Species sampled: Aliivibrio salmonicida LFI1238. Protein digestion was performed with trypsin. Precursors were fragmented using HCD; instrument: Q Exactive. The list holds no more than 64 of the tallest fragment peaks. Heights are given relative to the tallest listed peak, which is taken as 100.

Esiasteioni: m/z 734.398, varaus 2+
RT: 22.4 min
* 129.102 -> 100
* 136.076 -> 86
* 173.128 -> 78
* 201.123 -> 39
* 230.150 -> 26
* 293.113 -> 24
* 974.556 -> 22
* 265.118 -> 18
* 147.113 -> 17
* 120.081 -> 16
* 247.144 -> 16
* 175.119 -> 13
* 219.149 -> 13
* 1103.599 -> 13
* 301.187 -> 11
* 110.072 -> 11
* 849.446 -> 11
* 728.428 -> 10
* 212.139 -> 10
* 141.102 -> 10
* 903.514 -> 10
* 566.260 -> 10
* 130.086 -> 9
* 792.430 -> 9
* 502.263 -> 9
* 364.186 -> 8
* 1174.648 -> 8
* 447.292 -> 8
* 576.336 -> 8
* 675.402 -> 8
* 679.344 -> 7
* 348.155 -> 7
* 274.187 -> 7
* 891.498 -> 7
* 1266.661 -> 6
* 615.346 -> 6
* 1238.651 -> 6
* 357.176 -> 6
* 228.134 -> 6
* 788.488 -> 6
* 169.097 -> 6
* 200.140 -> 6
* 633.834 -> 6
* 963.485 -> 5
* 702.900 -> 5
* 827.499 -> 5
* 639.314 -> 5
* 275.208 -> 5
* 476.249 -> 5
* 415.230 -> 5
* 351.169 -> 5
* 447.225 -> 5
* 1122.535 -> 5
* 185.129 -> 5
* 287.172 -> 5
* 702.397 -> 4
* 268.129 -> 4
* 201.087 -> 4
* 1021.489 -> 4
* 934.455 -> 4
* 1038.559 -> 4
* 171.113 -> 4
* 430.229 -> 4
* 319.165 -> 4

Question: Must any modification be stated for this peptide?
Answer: Yes. Modification(s): oxidation on M13.

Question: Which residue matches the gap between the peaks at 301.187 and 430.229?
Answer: The residue mass of glutamate (E) is 129.043, which matches the gap of 129.042.

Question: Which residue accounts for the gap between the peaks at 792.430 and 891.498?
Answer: Observed difference: 99.068. Matching residue: valine (V). Residue mass: 99.068.

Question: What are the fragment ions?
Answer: [(147.113, "y1 +K"), (351.169, "y3 +GM[Oxidation]"), (566.260, "y6 +SGA"), (679.344, "y7 +I"), (792.430, "y8 +I"), (891.498, "y9 +V"), (1038.559, "y10 +F"), (1238.651, "y12 +AE"), (230.150, "b2 +TK"), (301.187, "b3 +A"), (430.229, "b4 +E"), (1174.648, "b12"), (129.102, "y1-H2O"), (130.086, "y1-NH3"), (287.172, "y3-CH4SO"), (415.230, "y5-CH4SO"), (502.263, "y6-CH4SO"), (615.346, "y7-CH4SO"), (728.428, "y8-CH4SO"), (827.499, "y9-CH4SO"), (212.139, "b2-H2O"), (702.397, "prec-CH4SO++"), (120.081, "imm F"), (702.900, "prec-CH4SO++ isotope")]

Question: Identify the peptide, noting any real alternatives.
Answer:
1. TKAEFVIISGAGM[Oxidation]K (very high)
Likely also present: SLYEADLVETAKK (2+, m/z 733.89): b2 201.123, y2 275.208, b3 364.186, y4 447.292, y5 576.336, y6 675.402, y7 788.488, y8 903.514, y9 974.556, y10 1103.599, y11 1266.661